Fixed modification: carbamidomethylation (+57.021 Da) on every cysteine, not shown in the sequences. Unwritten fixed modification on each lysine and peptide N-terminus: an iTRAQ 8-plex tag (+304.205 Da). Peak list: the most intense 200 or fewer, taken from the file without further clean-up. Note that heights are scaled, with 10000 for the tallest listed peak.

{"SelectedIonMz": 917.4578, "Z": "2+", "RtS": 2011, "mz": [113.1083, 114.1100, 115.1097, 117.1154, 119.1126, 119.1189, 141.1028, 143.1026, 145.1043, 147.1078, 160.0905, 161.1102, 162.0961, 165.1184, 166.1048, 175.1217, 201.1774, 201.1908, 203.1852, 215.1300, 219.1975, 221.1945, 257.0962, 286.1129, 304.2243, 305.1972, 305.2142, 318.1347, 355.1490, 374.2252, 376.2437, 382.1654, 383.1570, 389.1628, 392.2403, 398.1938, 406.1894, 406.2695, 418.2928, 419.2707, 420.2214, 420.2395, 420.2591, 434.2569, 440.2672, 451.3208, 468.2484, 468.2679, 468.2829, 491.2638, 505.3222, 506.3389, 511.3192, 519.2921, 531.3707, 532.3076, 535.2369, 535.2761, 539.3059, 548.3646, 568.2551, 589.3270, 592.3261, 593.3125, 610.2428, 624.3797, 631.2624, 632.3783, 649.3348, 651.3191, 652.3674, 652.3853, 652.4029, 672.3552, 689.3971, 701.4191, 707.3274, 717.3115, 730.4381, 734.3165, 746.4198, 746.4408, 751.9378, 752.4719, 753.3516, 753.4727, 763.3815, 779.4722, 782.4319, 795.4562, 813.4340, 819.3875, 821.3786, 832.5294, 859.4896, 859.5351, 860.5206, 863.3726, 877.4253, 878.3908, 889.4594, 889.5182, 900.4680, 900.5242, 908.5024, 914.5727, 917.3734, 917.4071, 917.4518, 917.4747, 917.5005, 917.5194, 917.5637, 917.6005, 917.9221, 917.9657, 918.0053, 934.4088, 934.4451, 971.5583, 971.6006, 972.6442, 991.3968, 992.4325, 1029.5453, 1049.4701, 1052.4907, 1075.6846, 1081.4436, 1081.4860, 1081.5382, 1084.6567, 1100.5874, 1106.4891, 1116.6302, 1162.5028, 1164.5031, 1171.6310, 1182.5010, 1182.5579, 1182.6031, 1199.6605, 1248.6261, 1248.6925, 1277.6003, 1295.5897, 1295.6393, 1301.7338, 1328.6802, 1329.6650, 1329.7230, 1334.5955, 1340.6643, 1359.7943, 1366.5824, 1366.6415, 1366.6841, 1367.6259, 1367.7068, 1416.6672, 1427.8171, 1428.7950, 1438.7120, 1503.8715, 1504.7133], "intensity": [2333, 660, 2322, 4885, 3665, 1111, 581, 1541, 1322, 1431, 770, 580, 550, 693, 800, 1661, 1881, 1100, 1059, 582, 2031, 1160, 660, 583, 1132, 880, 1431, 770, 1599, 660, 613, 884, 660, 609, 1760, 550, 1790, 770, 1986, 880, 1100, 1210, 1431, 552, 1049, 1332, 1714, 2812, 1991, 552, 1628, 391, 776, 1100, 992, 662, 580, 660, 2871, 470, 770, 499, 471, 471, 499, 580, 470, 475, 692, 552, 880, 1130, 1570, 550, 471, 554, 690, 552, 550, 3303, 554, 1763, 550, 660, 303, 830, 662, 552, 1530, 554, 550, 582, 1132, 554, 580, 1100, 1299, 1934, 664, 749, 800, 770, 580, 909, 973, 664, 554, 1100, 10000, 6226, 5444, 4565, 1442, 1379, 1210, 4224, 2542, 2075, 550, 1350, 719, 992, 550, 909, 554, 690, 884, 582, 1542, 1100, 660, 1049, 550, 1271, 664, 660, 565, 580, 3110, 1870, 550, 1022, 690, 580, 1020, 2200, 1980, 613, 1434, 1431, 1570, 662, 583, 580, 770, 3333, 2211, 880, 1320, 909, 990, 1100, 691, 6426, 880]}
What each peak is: 113.1083: tag reporter, 114.1100: tag reporter, 115.1097: tag reporter, 117.1154: tag reporter, 119.1126: tag reporter, 119.1189: tag reporter, 175.1217: y1, 305.2142: whole tag, 389.1628: y3-17, 406.1894: y3, 468.2829: b1, 511.3192: a2, 535.2369: y4, 539.3059: b2, 652.4029: b3, 717.3115: y6-17, 734.3165: y6, 863.3726: y7, 900.5242: b5, 934.4088: y8, 971.5583: b6, 1081.4860: y9, 1100.5874: b7, 1164.5031: y10-18, 1171.6310: b8, 1182.5010: y10, 1277.6003: y11-18, 1295.5897: y11, 1366.6415: y12
Possible identities:
  YALTFAEAQEACR (99%)
Taxon: Felis catus; Neutral mass: 1832.901 Da; Residues whose order the peaks leave open: A11-C12

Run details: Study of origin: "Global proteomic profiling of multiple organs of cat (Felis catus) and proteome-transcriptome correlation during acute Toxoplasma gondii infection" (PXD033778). The sample derives from Felis catus. Conditions of this sample: time: 7 days post-infection. Digestion enzyme: trypsin. Instrument used: TripleTOF 5600.